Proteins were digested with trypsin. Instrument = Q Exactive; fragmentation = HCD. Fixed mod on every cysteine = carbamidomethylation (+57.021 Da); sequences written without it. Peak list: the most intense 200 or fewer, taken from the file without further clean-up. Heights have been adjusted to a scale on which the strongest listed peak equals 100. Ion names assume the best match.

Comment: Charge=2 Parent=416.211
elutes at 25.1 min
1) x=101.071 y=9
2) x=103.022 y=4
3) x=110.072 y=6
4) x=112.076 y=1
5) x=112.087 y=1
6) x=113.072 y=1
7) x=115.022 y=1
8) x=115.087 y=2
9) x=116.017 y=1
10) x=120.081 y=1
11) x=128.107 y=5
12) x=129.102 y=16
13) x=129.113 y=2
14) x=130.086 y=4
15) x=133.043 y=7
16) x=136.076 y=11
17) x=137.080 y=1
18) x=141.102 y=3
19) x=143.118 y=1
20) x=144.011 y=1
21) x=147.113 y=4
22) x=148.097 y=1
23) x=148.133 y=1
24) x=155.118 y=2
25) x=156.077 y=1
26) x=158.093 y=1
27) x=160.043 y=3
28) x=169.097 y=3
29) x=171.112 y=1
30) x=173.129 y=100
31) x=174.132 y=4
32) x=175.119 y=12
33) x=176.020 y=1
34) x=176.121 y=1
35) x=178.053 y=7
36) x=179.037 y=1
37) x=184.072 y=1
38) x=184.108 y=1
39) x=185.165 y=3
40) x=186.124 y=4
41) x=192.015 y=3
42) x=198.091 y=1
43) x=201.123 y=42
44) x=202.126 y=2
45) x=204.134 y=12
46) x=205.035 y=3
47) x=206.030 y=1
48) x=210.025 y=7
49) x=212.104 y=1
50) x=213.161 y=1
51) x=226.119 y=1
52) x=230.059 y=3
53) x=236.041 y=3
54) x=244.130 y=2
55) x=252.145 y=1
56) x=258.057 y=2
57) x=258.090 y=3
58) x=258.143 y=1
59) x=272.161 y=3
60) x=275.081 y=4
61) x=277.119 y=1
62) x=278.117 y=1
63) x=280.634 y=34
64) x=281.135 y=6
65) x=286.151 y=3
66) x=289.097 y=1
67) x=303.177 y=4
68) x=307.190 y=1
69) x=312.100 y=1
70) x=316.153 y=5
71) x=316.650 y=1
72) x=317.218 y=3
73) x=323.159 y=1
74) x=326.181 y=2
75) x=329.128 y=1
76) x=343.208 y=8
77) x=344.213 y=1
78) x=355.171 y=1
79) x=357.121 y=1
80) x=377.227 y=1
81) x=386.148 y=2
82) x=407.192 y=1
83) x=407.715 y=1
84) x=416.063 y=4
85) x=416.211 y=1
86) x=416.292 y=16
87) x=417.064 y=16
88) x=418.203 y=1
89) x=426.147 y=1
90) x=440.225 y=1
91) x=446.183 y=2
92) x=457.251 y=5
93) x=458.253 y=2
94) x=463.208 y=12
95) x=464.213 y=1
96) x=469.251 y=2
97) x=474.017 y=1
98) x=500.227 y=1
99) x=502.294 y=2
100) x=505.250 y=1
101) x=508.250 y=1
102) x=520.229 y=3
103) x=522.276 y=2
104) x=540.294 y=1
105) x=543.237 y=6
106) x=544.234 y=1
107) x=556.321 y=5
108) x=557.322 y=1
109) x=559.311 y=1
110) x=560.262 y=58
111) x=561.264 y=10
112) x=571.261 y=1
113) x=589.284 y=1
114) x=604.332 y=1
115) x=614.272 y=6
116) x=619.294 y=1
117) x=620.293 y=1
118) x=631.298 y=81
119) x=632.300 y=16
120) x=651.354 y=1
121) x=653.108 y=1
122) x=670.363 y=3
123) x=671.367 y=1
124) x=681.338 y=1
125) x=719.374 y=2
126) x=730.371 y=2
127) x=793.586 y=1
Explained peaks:
* 175.12 = y_1+ +R
* 303.18 = y_2+ +Q
* 463.21 = y_3+ +C
* 560.26 = y_4+ +P
* 280.63 = y_4++
* 631.30 = y_5+ +A
* 316.15 = y_5++
* 730.37 = y_6+ +V
* 201.12 = b_2+ +TV
* 272.16 = b_3+ +A
* 158.09 = y_1-NH3+
* 286.15 = y_2-NH3+
* 446.18 = y_3-NH3+
* 543.24 = y_4-NH3+
* 614.27 = y_5-NH3+
* 173.13 = a_2+
* 416.21 = parent++
* 141.10 = int AP-CO
* 143.12 = int VA-CO
* 169.10 = int AP
* 171.11 = int VA
* 258.09 = int PC
* 289.10 = int CQ
* 329.13 = int APC
* 386.15 = int PCQ
* 101.07 = imm. Q
* 112.09 = imm. R-NH3
* 129.11 = imm. R
* 133.04 = imm. C(cam)
* 174.13 = a_2+ M+1
* 176.12 = y_1+ M+1
* 202.13 = b_2+ M+1
* 281.14 = y_4++ M+1
* 464.21 = y_3+ M+1
* 561.26 = y_4+ M+1
* 632.30 = y_5+ M+1
Leading candidate: TVAPCQR (0.99)
Mods: only the fixed ones
Explained intensity: 65%
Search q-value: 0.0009